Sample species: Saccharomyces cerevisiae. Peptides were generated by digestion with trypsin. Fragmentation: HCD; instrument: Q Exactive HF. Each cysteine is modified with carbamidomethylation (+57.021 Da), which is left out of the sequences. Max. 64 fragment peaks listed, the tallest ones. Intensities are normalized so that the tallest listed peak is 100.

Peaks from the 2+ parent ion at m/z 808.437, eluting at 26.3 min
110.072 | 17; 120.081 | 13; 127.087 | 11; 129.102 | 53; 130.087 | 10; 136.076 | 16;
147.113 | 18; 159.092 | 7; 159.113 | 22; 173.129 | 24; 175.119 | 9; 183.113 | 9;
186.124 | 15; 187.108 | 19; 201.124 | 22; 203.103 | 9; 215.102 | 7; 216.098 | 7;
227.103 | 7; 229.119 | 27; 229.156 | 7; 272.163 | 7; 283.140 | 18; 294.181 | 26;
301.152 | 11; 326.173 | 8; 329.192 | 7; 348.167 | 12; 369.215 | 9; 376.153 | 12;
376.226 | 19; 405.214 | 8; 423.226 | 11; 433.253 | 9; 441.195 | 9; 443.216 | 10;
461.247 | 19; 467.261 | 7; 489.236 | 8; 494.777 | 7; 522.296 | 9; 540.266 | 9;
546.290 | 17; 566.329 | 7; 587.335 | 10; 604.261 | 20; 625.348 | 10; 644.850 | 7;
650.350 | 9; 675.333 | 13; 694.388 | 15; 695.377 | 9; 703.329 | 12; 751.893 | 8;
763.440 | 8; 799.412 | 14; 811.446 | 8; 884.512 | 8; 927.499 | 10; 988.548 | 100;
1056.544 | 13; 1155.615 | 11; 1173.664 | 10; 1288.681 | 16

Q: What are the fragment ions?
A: {"147.113": "y_1", "294.181": "y_2", "423.226": "y_3", "522.296": "y_4", "650.350": "y_5", "763.440": "y_6", "988.548": "y_8", "494.777": "y_8²⁺", "1173.664": "y_10", "587.335": "y_10²⁺", "1288.681": "y_11", "644.850": "y_11²⁺", "694.388": "y_12²⁺", "751.893": "y_13²⁺", "229.119": "b_2", "443.216": "b_4", "129.102": "y_1-H2O", "130.087": "y_1-NH3", "405.214": "y_3-H2O", "201.124": "a_2", "301.152": "DGK internal", "467.261": "PQIQ internal", "566.329": "PQIQV internal", "695.377": "PQIQVE internal", "120.081": "immonium F"}

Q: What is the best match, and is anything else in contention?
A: IDVDGKPQIQVEFK
Conf.: high, 99%

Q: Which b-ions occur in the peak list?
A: b2 and b4.